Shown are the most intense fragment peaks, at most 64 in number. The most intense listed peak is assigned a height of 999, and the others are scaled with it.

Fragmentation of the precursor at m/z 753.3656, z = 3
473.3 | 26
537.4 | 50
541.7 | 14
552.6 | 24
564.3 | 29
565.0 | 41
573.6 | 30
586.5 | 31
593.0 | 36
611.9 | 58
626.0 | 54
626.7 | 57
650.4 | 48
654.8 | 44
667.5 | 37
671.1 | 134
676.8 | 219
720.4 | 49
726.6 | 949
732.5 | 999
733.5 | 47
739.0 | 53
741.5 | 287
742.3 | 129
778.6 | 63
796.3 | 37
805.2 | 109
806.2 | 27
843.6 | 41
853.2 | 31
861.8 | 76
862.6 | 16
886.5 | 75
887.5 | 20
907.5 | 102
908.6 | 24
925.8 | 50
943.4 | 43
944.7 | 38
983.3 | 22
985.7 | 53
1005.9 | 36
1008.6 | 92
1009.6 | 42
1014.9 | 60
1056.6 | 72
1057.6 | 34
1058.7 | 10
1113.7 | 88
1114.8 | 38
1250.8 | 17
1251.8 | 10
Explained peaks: 676.8 = y17^3 or b12^2, 671.1 = y17-H2O^3, 805.2 = b14^2, 907.5 = y7, 1008.6 = y8, 1113.7 = b10, 861.8 = b15^2, 1056.6 = b9, 778.6 = y6, 626.0 = b11^2, 985.7 = b8, 537.4 = y4, 925.8 = b16^2, 650.4 = y5, 1009.6 = y8 M+1, 1114.8 = b10 M+1, 1057.6 = b9 M+1, 573.6 = y9^2, 908.6 = y7 M+1, 1250.8 = b11, 1251.8 = b11 M+1
Putative peptide: TEE[Methyl]LNREVAGHTEQLQM[Oxidation]SR
Estimated confidence: 0.35
Other candidates: TEELNRE[Methyl]VAGHTEQLQM[Oxidation]SR [0.30]; TE[Methyl]ELNREVAGHTEQLQM[Oxidation]SR [0.15]; TEELNR[Methyl]EVAGHTEQLQM[Oxidation]SR [0.05]
These differ only in where the modification sits.
Source protein: Keratin, type I cytoskeletal 19 (KRT19, P08727)
Protein positions: 275-293

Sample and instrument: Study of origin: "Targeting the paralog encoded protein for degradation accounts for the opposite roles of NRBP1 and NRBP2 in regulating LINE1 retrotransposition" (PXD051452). Origin (species): Homo sapiens. Sample conditions: strain: MCF-7; material: cells; extract: immunoprecipitate, in-gel trypsin digest. The proteins underwent trypsin digestion. Fragment tolerance: 0.5 m/z.